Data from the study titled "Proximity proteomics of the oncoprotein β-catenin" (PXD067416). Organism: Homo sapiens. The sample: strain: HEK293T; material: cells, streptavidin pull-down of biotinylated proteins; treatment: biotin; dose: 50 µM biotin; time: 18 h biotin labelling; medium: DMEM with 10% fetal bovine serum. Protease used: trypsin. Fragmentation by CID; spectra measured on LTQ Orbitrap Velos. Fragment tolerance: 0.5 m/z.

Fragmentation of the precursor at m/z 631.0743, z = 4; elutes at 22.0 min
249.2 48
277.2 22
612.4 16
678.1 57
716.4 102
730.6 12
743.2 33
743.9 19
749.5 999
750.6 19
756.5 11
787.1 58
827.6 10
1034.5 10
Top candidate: YIVN[Deamidated]GSHEANKLQDMLDGFIKK
P(correct): 0.35
Could also be: YIVNGSHEAN[Deamidated]KLQDMLDGFIKK, probability 0.05
The peaks do not settle the modification site.
Neutral mass: 2520.268 Da
Ions assigned, assuming the first:
678.1  y18+++
716.4  y19+++
749.5  y20+++
787.1  y21+++
277.2  b2+
743.2  y20-H2O+++
249.2  a2+